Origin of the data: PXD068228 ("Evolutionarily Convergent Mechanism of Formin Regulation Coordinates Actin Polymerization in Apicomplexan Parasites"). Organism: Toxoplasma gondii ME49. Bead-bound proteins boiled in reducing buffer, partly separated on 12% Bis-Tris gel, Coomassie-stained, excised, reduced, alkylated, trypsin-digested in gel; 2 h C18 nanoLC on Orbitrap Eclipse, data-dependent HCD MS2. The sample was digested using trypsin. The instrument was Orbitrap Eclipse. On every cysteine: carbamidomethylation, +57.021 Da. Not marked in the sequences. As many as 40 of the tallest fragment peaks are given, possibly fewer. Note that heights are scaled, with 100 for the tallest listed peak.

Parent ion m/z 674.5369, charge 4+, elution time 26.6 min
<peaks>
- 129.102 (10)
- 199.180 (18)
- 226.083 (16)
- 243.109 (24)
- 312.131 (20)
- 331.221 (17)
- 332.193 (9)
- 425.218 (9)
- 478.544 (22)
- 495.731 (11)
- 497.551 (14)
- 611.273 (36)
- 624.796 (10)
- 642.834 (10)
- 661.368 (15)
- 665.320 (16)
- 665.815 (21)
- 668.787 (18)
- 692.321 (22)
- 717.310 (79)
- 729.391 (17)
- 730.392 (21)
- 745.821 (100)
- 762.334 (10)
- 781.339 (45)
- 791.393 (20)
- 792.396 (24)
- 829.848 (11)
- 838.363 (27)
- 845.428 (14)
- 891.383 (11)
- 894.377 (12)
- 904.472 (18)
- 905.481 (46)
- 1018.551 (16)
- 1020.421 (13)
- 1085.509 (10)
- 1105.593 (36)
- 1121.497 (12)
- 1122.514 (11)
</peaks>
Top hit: M[+15.9949]KELEDEENAGPDCAASEDAADRR, probable, 90%
Modified residues: oxidation on M1
Formula: C104H167N33O47S2
Intensity explained: 49%
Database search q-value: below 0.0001
Protein's organism: Toxoplasma gondii
Precursor neutral mass: 2694.118 Da
Annotation: 745.821 y14(2+) | 717.310 y13(2+) | 781.339 y15(2+) | 611.273 y11(2+) | 838.363 y16(2+) | 478.544 y13(3+) | 668.787 y12(2+) | 331.221 y2 | 497.551 y14(3+) | 1020.421 b8 | 894.377 y17-NH3(2+) | 829.848 y16-NH3(2+) | 495.731 y9(2+) | 891.383 b7 | 762.334 b6
Apparently also in the isolation window: NQSIIVSGESGAGK [z=2] - 243.109 b2 | 332.193 y4 | 692.321 y8 | 791.393 y9 | 904.472 y10